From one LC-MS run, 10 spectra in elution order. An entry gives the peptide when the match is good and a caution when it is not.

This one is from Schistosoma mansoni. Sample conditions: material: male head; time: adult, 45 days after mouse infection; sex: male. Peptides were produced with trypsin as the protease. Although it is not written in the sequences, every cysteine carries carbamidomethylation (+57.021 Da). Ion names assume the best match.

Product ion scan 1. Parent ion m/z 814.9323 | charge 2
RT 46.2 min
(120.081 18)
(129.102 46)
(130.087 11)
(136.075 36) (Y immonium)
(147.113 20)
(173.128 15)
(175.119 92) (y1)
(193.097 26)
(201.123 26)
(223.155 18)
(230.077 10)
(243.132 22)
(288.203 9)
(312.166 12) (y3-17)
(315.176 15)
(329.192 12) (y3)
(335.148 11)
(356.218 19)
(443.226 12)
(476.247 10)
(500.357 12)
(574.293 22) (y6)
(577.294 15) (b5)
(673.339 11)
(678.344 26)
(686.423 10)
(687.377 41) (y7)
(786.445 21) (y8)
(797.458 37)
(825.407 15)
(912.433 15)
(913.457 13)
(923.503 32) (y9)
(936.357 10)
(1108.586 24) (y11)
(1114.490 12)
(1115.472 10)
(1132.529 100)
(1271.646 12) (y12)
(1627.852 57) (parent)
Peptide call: KLDYGQHVISGTPGR via the M+1 peak
Assignment confidence: 0.99
Not ruled out: none

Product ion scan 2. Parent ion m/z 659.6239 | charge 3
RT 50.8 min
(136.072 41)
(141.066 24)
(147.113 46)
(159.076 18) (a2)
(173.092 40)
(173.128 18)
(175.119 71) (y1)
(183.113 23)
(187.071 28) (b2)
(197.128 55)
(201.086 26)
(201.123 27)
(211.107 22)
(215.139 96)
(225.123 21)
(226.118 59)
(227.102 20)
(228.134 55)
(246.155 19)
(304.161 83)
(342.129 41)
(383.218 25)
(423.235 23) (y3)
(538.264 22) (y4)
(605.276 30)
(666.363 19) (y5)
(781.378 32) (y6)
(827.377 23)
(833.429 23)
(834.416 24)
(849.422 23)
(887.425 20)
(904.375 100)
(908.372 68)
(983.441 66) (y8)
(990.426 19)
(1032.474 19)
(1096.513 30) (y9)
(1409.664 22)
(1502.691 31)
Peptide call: GESQTTM(ox)ELSDDKDFTR via the M+1 peak
Assignment confidence: 0.98
Not ruled out: none

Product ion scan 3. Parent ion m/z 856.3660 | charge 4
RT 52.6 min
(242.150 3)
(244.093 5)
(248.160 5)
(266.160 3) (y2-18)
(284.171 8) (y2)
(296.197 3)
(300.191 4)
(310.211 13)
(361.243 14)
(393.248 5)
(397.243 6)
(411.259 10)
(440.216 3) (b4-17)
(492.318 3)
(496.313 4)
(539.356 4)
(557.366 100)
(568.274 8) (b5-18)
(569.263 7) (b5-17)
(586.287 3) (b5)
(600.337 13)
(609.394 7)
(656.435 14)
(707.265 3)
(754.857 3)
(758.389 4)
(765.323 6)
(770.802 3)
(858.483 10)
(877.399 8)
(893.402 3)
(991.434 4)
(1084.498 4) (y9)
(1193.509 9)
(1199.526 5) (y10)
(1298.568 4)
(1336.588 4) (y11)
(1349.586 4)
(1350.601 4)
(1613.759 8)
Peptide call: QTLNEPSSSSM(ox)DSNQQSFTHDNDNTLNEHK via the M+1 peak
Assignment confidence: 0.45
Not ruled out: QTLNEPSSSSM(ox)DSN(deam)QQSFTHDNDNTLNEHK (confidence 0.10)
The extra dalton could be deamidation or an isotope peak.

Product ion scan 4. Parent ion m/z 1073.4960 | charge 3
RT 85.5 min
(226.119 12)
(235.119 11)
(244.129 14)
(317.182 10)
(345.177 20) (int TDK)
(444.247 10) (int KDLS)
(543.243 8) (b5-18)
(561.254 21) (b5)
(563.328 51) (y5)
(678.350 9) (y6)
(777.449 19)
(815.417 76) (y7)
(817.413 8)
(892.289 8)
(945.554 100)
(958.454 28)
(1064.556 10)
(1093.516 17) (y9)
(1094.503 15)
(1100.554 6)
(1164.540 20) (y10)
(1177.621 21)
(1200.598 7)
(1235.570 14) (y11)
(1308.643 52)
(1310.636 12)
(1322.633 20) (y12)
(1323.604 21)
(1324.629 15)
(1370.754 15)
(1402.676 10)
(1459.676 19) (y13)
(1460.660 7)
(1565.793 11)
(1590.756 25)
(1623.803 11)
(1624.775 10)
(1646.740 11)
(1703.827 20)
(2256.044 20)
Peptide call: TTDKDLSNSPHVFEGEHSAAYDHDAFLGR via the M+2 peak
Assignment confidence: 0.85
Not ruled out: none

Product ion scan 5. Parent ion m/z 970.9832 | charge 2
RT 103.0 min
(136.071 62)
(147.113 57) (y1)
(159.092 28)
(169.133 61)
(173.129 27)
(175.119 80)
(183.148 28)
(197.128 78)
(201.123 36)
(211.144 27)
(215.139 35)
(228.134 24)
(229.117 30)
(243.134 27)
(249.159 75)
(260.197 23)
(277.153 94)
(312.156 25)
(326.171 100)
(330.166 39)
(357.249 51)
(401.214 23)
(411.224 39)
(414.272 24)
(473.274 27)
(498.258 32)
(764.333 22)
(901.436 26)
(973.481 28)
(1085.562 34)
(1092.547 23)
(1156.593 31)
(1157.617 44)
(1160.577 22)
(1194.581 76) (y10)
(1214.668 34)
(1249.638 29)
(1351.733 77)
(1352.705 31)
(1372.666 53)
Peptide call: M(ox)KLDELPIYTECIGNK via the M+1 peak
Assignment confidence: 0.35
Not ruled out: none

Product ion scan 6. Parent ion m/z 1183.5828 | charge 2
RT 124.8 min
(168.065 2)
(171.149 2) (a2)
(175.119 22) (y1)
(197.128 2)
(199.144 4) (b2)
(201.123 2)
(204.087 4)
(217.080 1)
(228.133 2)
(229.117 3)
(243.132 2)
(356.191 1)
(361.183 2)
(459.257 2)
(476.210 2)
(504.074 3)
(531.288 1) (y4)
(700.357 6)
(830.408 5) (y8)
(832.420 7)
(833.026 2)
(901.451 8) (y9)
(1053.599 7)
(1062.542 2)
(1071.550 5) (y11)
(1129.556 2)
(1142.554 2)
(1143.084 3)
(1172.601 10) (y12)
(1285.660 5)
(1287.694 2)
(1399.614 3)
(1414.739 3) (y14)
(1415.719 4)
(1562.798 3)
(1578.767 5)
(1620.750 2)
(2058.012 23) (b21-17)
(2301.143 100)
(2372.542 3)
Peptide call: VVVEGSDTYELTGLAGGGQQIDR via the M+2 peak
Assignment confidence: 0.90
Not ruled out: none

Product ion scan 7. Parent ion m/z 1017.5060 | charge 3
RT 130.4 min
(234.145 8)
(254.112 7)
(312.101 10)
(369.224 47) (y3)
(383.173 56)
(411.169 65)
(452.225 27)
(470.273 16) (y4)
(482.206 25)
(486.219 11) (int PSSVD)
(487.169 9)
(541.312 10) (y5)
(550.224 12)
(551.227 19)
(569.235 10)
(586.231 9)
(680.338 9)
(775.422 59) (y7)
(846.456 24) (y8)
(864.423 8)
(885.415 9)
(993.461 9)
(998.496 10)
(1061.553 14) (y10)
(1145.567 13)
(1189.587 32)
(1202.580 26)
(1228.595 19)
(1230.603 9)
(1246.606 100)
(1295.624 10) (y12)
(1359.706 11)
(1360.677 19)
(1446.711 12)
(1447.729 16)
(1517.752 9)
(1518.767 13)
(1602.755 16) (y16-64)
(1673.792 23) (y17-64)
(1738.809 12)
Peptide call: LSLPSSVDGGWVIAGGQESM(ox)SQAPHATPPR via the M+2 peak
Assignment confidence: 0.55
Not ruled out: none

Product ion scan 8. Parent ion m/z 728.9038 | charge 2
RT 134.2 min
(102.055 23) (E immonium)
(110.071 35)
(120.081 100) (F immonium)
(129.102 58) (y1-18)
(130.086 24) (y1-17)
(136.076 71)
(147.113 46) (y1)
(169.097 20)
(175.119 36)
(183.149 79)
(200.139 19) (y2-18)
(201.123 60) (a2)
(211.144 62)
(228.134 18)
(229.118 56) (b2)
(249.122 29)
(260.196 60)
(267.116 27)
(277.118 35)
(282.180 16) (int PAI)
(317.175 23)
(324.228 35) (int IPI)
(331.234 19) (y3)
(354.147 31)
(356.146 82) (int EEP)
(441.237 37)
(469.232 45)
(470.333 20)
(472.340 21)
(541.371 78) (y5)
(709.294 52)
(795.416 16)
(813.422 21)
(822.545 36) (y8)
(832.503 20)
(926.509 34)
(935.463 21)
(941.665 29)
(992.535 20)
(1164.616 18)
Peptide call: VEFEEPAIPIIAK via the M+1 peak
Assignment confidence: 0.85
Not ruled out: none

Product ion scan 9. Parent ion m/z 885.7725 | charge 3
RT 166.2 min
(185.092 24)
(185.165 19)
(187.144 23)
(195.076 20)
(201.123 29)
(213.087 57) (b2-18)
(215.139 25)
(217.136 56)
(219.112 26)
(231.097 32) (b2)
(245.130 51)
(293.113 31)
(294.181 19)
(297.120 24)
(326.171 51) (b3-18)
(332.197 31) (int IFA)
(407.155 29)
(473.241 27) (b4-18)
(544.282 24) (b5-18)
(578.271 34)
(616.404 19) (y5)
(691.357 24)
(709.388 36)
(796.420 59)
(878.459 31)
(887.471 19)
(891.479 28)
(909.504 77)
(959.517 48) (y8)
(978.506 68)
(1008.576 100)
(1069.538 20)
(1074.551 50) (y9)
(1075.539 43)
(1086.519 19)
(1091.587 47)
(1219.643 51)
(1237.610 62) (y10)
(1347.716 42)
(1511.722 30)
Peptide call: ETIFAIVTEGEDIYN(deam)NNDKELVK
Assignment confidence: 0.55
Not ruled out: none

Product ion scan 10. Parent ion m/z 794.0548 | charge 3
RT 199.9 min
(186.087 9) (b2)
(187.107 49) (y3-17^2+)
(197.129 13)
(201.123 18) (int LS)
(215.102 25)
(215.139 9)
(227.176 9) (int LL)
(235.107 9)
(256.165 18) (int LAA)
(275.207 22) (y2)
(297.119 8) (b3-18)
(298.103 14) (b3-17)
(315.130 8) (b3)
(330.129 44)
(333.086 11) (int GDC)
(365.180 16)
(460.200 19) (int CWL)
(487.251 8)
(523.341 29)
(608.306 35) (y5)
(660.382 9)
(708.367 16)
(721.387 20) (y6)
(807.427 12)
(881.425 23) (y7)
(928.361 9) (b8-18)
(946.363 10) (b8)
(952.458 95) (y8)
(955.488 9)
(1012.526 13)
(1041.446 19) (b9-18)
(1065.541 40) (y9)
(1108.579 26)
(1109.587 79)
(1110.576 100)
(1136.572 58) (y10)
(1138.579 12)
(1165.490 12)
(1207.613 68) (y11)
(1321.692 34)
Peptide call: QGELGDCWLLAAIACLSMDKK via the M+1 peak
Assignment confidence: 0.99
Not ruled out: none